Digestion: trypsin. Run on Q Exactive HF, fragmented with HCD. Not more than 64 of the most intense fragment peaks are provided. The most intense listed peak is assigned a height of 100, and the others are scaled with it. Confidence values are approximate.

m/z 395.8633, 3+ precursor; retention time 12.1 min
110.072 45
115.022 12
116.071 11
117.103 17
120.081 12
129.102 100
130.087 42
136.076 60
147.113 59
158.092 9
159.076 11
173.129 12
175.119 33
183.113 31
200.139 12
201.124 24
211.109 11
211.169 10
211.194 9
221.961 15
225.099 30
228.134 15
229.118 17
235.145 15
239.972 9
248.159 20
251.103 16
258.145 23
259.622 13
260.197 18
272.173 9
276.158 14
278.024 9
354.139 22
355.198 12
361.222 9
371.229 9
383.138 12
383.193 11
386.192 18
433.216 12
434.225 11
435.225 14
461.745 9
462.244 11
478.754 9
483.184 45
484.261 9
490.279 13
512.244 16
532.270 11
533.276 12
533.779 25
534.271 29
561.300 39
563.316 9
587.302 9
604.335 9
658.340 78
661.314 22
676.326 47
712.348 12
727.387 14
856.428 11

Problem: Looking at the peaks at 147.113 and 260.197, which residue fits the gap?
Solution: Gap of 113.084 observed, consistent with residue mass 113.084 for leucine or isoleucine (L/I).

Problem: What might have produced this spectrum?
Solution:
1. SHEEVNTELK (near certain, 99%)

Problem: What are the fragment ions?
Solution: 129.10 y1-H2O, 147.11 y1, 483.18 b4, 110.07 imm. H, 130.09 y1-NH3, 225.10 b2, 354.14 b3, 260.20 y2, 490.28 y4, 587.30 y5-NH3, 371.23 y3-H2O, 604.34 y5

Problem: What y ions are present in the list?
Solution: y1, y2, y4 and y5.

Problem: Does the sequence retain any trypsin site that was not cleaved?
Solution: There are none.

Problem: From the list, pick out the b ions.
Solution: b2, b3 and b4.